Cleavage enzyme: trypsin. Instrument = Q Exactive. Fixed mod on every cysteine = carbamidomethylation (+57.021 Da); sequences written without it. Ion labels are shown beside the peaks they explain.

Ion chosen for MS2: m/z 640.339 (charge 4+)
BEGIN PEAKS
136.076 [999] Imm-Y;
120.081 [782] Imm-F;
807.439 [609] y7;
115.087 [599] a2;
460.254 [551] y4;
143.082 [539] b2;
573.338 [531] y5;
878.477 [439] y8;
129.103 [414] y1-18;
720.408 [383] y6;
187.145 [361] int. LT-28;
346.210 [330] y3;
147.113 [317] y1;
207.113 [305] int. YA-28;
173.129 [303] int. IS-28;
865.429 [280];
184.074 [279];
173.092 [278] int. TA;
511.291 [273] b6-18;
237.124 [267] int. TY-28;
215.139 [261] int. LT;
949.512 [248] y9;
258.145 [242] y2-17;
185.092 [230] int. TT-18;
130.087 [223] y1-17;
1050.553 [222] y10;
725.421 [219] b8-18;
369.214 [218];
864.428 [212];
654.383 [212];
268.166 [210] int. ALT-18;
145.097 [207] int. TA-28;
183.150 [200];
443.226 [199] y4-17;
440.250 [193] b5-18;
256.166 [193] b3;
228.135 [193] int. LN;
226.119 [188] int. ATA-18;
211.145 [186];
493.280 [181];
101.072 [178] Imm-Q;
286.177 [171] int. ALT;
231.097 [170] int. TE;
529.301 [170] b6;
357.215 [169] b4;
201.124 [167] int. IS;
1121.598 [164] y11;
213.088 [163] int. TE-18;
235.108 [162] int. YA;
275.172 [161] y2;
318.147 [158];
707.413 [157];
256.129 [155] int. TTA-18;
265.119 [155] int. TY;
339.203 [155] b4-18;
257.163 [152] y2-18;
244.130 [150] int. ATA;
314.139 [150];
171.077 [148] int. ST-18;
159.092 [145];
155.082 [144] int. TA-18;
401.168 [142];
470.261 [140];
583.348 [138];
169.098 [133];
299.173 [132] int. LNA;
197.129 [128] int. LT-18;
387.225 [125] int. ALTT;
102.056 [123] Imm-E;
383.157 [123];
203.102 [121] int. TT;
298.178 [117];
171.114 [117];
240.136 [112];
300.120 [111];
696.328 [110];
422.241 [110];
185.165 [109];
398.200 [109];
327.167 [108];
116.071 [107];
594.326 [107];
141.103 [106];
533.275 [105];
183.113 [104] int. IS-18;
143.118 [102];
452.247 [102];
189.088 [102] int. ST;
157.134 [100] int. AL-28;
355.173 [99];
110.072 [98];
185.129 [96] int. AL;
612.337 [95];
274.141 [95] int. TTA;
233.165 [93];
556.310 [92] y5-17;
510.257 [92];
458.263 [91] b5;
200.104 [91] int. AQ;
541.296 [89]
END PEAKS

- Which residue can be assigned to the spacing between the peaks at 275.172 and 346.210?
  Here the gap is 71.038, a match for alanine (A) with its residue mass of 71.037.

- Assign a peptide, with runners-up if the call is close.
  AALTTALTISTETYATAASFLNAQK (secure, 99%)

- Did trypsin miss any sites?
  No missed sites.

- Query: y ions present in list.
  y1, y2, y3, y4, y5, y6, y7, y8, y9, y10 and y11.

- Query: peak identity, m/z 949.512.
  Peak m/z 949.512 -> y9: the last 9 residues (AASFLNAQK), charge 1+.

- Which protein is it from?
  CAP20-virulence factor (NCU03370, V5IN93), residues 153 to 177.